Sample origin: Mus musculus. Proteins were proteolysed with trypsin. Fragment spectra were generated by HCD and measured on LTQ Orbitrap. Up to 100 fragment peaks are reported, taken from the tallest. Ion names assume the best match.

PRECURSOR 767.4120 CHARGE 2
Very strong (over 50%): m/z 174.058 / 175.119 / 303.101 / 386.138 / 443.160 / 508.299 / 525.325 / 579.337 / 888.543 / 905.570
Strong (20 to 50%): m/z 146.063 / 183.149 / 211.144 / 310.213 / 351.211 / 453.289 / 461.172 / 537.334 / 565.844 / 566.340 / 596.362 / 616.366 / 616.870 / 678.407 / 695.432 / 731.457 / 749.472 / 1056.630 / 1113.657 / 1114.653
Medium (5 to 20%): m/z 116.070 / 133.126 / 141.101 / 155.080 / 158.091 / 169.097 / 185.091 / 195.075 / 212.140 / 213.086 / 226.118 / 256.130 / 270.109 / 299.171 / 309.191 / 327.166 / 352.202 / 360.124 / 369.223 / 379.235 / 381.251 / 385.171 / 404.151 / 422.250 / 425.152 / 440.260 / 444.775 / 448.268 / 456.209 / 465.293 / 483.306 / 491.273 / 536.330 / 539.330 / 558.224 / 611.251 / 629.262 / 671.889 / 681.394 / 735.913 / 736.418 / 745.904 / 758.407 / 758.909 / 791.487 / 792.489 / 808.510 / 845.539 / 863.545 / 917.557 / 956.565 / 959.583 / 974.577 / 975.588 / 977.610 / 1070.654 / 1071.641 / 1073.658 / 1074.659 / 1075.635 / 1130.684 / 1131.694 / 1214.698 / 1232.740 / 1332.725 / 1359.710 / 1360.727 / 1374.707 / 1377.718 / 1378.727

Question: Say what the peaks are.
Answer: internal-PA-CO at 141.101, a1 at 146.063, internal-GP at 155.080, y1-NH3 at 158.091, internal-PA at 169.097, b1 at 174.058, y1 at 175.119, internal-PL-CO at 183.149, internal-PL at 211.144, internal-GPA at 226.118, internal-TGP at 256.130, b2 at 303.101, internal-PLV at 310.213, internal-TGPA at 327.166, internal-PAPL at 379.235, internal-APLV at 381.251, internal-ETGP at 385.171, b3-H2O at 386.138, b3 at 404.151, internal-APPR at 422.250, b4-H2O at 443.160, y8-NH3++ at 444.775, y8++ at 453.289, b4 at 461.172, y4-NH3 at 508.299, y4 at 525.325, y10++ at 537.334, b5 at 558.224, y11++ at 565.844, y11++ M+1 at 566.340, y5-NH3 at 579.337, y5 at 596.362, b6-H2O at 611.251, y12++ at 616.366, y12++ M+1 at 616.870, b6 at 629.262, y13-H2O++ at 671.889, y6-NH3 at 678.407, y6 at 695.432, parent-H2O++ at 758.407, parent-NH3++ at 758.909, y7-NH3 at 791.487, y7 at 808.510, y8-NH3 at 888.543, y8 at 905.570, y9-NH3 at 959.583, y10-NH3 at 1056.630, y10 at 1073.658, y11-NH3 at 1113.657, y11-NH3 M+1 at 1114.653, y11 at 1130.684, y11 M+1 at 1131.694, y12-NH3 at 1214.698, b13 at 1359.710

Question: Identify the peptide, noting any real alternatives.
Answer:
* (+42.01)-METGPAPLVAPPRR, 99%